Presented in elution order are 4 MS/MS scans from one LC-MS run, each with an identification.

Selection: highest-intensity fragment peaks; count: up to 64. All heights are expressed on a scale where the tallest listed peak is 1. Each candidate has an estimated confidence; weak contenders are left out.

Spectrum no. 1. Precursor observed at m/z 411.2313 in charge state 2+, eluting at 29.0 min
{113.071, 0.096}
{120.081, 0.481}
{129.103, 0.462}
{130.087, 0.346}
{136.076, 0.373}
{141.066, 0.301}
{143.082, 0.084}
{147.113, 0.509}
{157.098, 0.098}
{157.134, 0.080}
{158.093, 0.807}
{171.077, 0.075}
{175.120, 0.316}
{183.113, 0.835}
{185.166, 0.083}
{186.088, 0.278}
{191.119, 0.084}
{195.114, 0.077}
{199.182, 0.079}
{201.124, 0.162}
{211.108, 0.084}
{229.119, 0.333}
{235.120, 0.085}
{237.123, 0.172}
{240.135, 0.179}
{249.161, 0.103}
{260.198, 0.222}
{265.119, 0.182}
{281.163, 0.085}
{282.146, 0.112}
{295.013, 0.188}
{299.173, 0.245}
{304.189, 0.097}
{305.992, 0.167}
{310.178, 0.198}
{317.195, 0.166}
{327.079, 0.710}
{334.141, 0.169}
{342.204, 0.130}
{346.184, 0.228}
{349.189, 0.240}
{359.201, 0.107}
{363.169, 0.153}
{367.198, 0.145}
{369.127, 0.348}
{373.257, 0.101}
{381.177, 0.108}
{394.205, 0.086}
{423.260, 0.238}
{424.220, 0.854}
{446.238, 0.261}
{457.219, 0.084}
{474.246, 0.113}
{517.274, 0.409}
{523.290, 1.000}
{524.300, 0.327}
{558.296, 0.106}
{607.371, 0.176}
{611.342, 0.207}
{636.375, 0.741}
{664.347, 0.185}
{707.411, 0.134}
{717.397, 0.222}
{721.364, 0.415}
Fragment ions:
mz,ion
147.113,y(1)+ +K
310.178,y(2)+ +Y
367.198,y(3)+ +G
424.220,y(4)+ +G
523.290,y(5)+ +V
636.375,y(6)+ +L
707.411,y(7)+ +A
186.088,b(2)+ +NA
299.173,b(3)+ +L
129.103,y(1)-H2O+
130.087,y(1)-NH3+
349.189,y(3)-H2O+
281.163,b(3)-H2O+
282.146,b(3)-NH3+
158.093,a(2)+
136.076,Imm-Y
Suggested sequence: NALVGGYK
ID confidence: near certain
Calculated monoisotopic mass: 820.4443 Da
Bonds covered: 7 of 7

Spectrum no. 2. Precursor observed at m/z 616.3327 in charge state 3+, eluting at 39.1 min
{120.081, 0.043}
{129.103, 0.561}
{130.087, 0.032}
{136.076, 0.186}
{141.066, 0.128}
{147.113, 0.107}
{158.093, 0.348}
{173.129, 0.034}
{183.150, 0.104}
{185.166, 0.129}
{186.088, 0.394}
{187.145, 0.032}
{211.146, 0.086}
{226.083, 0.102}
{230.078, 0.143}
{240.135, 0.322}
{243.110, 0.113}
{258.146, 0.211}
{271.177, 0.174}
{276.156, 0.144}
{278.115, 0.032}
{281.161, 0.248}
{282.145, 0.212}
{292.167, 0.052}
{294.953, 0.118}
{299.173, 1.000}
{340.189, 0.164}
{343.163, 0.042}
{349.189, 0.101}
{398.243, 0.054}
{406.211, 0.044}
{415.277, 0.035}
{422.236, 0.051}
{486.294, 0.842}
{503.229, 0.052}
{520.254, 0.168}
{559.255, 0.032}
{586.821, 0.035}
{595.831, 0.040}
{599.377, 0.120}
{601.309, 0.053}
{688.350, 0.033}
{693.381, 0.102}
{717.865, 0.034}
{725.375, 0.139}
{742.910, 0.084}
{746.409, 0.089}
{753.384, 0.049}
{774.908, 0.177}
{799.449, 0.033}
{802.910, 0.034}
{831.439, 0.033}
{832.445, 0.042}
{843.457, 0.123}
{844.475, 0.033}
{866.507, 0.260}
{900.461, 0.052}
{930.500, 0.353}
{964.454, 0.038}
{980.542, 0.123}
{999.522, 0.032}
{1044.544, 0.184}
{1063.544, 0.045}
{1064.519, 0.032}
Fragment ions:
mz,ion
147.113,y(1)+ +K
276.156,y(2)+ +E
486.294,y(4)+ +PI
599.377,y(5)+ +I
746.409,y(6)+ +M[+15.9949]
930.500,y(8)+ +PS
1044.544,y(9)+ +N
586.821,y(10)++ +K
725.375,y(13)++ +GGY
774.908,y(14)++ +V
186.088,b(2)+ +NA
299.173,b(3)+ +L
398.243,b(4)+ +V
129.103,y(1)-H2O+
130.087,y(1)-NH3+
258.146,y(2)-H2O+
980.542,y(9)-CH4SO+
688.350,y(12)-NH3++
693.381,y(13)-CH4SO++
742.910,y(14)-CH4SO++
281.161,b(3)-H2O+
282.145,b(3)-NH3+
900.461,b(9)-NH3+
158.093,a(2)+
271.177,a(3)+
183.150,internal-IP-CO
211.146,internal-IP
278.115,internal-GGY
292.167,internal-YK
340.189,internal-PIE
349.189,internal-GYK
406.211,internal-YKN
136.076,Imm-Y
Suggested sequence: NALVGGYKNPSM[+15.9949]IPIEK
ID confidence: near certain
Calculated monoisotopic mass: 1845.9659 Da
Bonds covered: 11 of 16

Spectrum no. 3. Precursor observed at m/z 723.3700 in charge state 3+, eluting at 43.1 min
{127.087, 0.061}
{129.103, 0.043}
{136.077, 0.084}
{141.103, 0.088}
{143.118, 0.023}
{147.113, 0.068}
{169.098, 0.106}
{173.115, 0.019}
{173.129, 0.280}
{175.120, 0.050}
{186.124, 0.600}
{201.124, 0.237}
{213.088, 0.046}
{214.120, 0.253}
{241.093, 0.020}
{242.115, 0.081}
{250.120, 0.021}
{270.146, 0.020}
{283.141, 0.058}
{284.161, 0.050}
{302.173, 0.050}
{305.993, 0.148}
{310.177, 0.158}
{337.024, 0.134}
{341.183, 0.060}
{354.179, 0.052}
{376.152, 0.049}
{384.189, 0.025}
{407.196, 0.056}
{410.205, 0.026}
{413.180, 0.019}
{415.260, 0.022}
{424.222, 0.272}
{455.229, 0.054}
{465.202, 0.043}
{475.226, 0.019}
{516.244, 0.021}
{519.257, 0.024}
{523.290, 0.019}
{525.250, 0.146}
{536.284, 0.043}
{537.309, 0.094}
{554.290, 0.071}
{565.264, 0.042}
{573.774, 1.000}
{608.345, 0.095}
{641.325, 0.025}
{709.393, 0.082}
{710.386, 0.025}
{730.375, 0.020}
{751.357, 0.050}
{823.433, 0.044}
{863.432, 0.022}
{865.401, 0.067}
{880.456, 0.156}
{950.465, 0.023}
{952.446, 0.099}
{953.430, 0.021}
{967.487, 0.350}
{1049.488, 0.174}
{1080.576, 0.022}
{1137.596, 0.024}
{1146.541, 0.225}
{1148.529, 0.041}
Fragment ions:
mz,ion
147.113,y(1)+ +K
310.177,y(2)+ +Y
424.222,y(3)+ +N
537.309,y(4)+ +I
608.345,y(5)+ +A
709.393,y(6)+ +T
823.433,y(7)+ +N
880.456,y(8)+ +G
967.487,y(9)+ +S
1080.576,y(10)+ +I
1137.596,y(11)+ +G
641.325,y(13)++ +GS
214.120,b(2)+ +NV
129.103,y(1)-H2O+
407.196,y(3)-NH3+
863.432,y(8)-NH3+
950.465,y(9)-NH3+
283.141,b(3)-H2O+
354.179,b(4)-H2O+
455.229,b(5)-H2O+
554.290,b(6)-H2O+
186.124,a(2)+
173.129,internal-TV-CO
201.124,internal-TV
136.077,Imm-Y
Suggested sequence: NVSATVSIN[+0.9840]GSGISGNTAINYK
ID confidence: very likely
Calculated monoisotopic mass: 2167.0757 Da
Bonds covered: 13 of 21

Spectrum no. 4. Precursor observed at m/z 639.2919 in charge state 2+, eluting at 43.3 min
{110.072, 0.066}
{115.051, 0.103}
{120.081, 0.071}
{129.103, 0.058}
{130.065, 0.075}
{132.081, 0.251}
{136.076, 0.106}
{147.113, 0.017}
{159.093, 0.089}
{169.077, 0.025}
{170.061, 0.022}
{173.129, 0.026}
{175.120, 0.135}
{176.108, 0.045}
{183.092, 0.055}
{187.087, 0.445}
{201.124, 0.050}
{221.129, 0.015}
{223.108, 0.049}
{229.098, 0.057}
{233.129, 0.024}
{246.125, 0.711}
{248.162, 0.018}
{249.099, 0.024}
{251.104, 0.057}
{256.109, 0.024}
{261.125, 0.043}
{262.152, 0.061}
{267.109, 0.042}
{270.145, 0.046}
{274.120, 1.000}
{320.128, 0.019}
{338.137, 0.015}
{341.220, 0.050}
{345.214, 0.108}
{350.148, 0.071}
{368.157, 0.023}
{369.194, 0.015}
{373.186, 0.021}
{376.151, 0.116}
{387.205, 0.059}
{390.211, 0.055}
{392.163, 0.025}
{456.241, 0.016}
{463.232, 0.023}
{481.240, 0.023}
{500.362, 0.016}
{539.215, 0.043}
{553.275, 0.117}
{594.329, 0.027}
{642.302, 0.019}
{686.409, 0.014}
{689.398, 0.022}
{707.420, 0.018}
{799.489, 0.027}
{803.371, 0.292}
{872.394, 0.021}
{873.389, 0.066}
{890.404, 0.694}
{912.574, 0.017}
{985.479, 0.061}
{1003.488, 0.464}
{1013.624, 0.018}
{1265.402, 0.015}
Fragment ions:
mz,ion
175.120,y(1)+ +R
262.152,y(2)+ +S
390.211,y(3)+ +Q
553.275,y(4)+ +Y
803.371,y(6)+ +YS
890.404,y(7)+ +S
1003.488,y(8)+ +L
274.120,b(2)+ +SW
387.205,b(3)+ +L
373.186,y(3)-NH3+
872.394,y(7)-H2O+
985.479,y(8)-H2O+
256.109,b(2)-H2O+
369.194,b(3)-H2O+
246.125,a(2)+
173.129,internal-LS-CO
201.124,internal-LS
223.108,internal-SY-CO
251.104,internal-SY
338.137,internal-SYS
136.076,Imm-Y
159.093,Imm-W
Suggested sequence: SWLSYSYQSR at M+1
ID confidence: very likely
Calculated monoisotopic mass: 1275.5884 Da
Bonds covered: 7 of 9

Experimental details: Sample species: Homo sapiens. For digestion, trypsin was used. Note that fragmentation was by HCD.